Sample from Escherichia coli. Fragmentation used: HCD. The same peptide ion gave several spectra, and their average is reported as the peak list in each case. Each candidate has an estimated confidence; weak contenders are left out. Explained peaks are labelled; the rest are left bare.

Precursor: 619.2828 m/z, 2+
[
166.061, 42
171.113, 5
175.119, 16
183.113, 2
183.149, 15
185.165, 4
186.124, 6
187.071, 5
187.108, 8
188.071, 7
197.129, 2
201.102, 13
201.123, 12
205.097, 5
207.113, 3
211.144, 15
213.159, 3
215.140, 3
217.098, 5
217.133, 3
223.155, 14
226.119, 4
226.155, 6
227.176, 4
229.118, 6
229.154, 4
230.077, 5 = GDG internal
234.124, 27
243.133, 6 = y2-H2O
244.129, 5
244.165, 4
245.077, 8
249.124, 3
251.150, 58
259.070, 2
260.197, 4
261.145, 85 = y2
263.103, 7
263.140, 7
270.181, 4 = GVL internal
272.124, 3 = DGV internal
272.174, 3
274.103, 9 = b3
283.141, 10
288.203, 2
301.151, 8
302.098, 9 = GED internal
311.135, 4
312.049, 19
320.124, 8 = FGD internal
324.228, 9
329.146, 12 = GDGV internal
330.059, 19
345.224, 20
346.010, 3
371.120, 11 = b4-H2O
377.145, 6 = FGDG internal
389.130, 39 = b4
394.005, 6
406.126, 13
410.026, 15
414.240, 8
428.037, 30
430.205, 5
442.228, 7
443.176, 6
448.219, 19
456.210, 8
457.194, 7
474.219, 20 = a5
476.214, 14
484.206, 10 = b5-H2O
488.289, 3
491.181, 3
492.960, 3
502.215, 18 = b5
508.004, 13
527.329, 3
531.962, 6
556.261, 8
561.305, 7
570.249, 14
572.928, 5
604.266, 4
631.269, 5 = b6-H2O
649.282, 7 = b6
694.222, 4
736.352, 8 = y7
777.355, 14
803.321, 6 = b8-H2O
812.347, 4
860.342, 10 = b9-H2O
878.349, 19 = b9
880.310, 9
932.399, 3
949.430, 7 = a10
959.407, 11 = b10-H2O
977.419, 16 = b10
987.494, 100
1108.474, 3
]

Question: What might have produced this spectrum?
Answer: SGEDIFGDGVLE (0.99)

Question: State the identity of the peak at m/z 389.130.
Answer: Ion: b4. m/z: 389.130. Corresponds to the first 4 residues (SGED), charge 1+.